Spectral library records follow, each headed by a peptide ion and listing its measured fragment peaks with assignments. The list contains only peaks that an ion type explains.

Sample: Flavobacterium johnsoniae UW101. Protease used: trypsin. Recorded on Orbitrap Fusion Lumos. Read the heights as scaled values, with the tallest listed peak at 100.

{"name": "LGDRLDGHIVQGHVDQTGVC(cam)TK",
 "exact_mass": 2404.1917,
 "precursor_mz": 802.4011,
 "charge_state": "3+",
 "masses": [167.092, 195.087, 248.159, 408.189, 422.213, 432.718, 489.259, 564.278, 602.822, 631.331, 665.325, 670.348, 699.861, 727.370, 776.361, 793.385, 806.908, 836.432, 864.428, 908.409, 949.516, 949.974, 977.511, 1007.478, 1048.583, 1076.580, 1201.554, 1204.635, 1261.659, 1312.593],
 "heights": [15, 15, 29, 53, 10, 93, 26, 16, 18, 12, 24, 60, 20, 25, 18, 12, 22, 17, 100, 47, 44, 12, 40, 34, 23, 32, 20, 23, 29, 12],
 "ion": ["int GH-28", "int GH", "y2", "y3", "int VQGH", "b8(2+)", "b9(2+)", "y5", "b11(2+)", "b12(2+)", "y6", "b6", "b13(2+)", "b7", "y7-17", "y7", "b15(2+)", "a8", "b8", "y8", "a9", "b18(2+)", "b9", "y9", "a10", "b10", "y11", "b11", "b12", "y12-17"]}
Reliability: 0.99

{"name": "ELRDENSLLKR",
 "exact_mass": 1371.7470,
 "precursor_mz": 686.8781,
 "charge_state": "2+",
 "masses": [175.118, 215.138, 286.186, 303.212, 399.233, 416.297, 514.260, 557.301, 565.814, 613.844, 616.410, 622.357, 643.301, 677.872, 678.369, 730.453, 757.341, 844.375, 859.494, 929.464, 956.510, 957.461, 974.519, 1042.543, 1052.530, 1070.545, 1113.592, 1180.621, 1198.634],
 "heights": [56, 11, 6, 5, 7, 4, 10, 5, 4, 6, 5, 75, 5, 88, 100, 11, 4, 5, 15, 3, 5, 11, 19, 7, 3, 14, 7, 5, 46],
 "ion": ["y1", "a2", "y2-17", "y2", "b3", "y3", "b4", "y9-17(2+)", "y9(2+)", "y10-17(2+)", "y5", "y10(2+)", "b5", "prec-18(2+)", "prec-17(2+)", "y6", "b6", "b7", "y7", "a8", "y8-18", "b8", "y8", "a9", "b9-18", "b9", "y9-17", "b10-18", "b10"]}
Reliability: 0.99